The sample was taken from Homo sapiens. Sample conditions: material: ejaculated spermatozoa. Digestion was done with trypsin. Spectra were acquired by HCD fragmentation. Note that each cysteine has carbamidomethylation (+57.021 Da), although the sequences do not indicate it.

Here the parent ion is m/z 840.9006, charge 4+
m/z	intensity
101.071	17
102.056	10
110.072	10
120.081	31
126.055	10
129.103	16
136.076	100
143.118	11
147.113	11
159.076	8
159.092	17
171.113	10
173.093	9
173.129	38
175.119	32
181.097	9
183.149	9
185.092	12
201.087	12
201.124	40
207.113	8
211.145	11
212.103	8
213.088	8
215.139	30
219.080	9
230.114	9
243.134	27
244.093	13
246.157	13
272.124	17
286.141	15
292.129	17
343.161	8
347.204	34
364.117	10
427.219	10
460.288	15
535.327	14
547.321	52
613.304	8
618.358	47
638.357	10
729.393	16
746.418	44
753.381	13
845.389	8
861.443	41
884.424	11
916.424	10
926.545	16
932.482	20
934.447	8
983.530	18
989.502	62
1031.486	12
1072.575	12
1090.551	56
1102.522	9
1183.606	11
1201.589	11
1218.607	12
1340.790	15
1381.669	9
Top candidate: LETTWMTAVGLSEM[+15.9949]AAEAAYQTGADQASITAR
Match probability: 90%
Could also be: none
Elemental formula: C142H226N38O52S2; Calculated mass: 3359.5650 Da; Precursor mass error: +2.5 ppm; Taxon: Homo sapiens; Order taken from the database: L1-E2, T3-A19
What each peak is: 175.119 y1 +R | 246.157 y2 +A | 347.204 y3 +T | 460.288 y4 +I | 547.321 y5 +S | 618.358 y6 +A | 746.418 y7 +Q | 861.443 y8 +D | 932.482 y9 +A | 989.502 y10 +G | 1090.551 y11 +T | 1218.607 y12 +Q | 1381.669 y13 +Y | 243.134 b2 +LE | 729.393 y7-NH3 | 1201.589 y12-NH3 | 427.219 b4-H2O | 613.304 b5-H2O | 845.389 b7-H2O | 916.424 b8-H2O | 215.139 a2 | 143.118 int. AV-CO | 159.076 int. TG | 171.113 int. AV | 173.093 int. TA | 173.129 int. LS-CO | 201.087 int. AE | 201.124 int. LS | 212.103 int. QT-H2O | 219.080 int. M[+15.9949]A | 230.114 int. QT | 244.093 int. DQ | 272.124 int. AAE | 292.129 int. YQ | 343.161 int. AAEA | 364.117 int. SEM[+15.9949] | 101.071 immonium Q | 102.056 immonium E | 136.076 immonium Y | 159.092 immonium W